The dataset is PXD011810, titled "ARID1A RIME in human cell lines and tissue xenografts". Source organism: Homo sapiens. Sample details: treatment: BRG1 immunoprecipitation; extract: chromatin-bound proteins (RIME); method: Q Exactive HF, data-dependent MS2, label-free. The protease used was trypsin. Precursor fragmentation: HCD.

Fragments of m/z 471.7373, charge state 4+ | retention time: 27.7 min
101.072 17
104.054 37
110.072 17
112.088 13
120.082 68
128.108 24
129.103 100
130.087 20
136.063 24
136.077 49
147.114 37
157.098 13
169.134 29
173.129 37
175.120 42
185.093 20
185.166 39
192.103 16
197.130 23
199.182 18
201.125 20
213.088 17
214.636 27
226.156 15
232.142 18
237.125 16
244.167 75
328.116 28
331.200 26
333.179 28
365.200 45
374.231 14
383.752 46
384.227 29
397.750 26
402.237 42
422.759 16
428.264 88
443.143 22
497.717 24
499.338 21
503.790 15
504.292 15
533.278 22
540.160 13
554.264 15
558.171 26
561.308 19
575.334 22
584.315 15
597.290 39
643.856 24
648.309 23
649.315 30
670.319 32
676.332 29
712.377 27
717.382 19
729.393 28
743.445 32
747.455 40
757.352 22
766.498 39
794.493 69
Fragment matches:
ion	m/z
imm. M	104.05
imm. R-NH3	112.09
y1-H2O	129.10
y1-NH3	130.09
y1	147.11
y3-H2O 2+	157.10
y2-H2O	226.16
y2	244.17
internal-PDD	328.12
y3	331.20
y4-H2O	384.23
b7 2+	397.75
y4	402.24
internal-PDDD	443.14
b9 2+	503.79
b9 2+ M+1	504.29
y5	533.28
internal-PDDDD	558.17
b10 2+	561.31
y6	648.31
b12 2+	676.33
a7	766.50
b7	794.49
Rank 1: RKELGPLPDDDDMASPK
Match probability: 0.99
Modified residues: none; Calculated mass: 1882.9095 Da; Matched intensity: 39%; Backbone bonds with an ion: 9 of 16; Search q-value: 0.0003; Measured neutral mass: 1882.920 Da; Residues whose order the peaks leave open: R1-L7, P8-D9